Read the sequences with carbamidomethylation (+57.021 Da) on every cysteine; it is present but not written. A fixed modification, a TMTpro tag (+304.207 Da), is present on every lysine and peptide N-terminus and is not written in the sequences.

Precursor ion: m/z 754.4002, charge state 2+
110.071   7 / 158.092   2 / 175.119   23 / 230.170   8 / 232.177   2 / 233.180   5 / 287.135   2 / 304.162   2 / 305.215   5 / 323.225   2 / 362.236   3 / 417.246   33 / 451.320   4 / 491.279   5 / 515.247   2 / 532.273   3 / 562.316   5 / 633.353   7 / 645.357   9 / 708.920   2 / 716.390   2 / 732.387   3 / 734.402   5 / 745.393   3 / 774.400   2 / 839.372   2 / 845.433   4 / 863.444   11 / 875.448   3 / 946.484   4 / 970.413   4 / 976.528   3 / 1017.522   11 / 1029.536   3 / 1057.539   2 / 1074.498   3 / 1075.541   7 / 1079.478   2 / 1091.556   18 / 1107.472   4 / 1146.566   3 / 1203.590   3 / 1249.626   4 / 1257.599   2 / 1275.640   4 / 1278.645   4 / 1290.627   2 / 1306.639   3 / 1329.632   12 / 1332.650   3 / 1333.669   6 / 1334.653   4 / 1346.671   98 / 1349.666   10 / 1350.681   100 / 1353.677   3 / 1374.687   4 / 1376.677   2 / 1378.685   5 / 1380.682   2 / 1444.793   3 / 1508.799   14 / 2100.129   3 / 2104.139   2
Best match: GEAATELDLER [99%]
PTMs: only the fixed ones
Elemental formula: C57[13C]7H107N15[15N]2O24
Precursor error: +0.5 ppm
Cleavages seen: 10 of 10
Precursor neutral mass: 1506.786 Da
Residues whose order the peaks leave open: none
Assigned peaks: 158.092 is y1-NH3 | 175.119 is y1 | 287.135 is y2-NH3 | 304.162 is y2 | 305.215 is cleaved tag | 362.236 is b1 | 417.246 is y3 | 491.279 is b2 | 515.247 is y4-NH3 | 532.273 is y4 | 562.316 is b3 | 633.353 is b4 | 645.357 is y5 | 716.390 is b5-H2O | 734.402 is b5 | 745.393 is precursor-H2O 2+ | 774.400 is y6 | 845.433 is b6-H2O | 863.444 is b6 | 875.448 is y7 | 946.484 is y8 | 976.528 is b7 | 1017.522 is y9 | 1091.556 is b8 | 1146.566 is y10

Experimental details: Origin (species): Rattus norvegicus. Experimental condition: material: hippocampus; time: aged (70 weeks old at start); tmt mix: ethanol gavage and water gavage rats; fraction: 4. The enzyme used for digestion was trypsin. Source instrument: Q Exactive HF.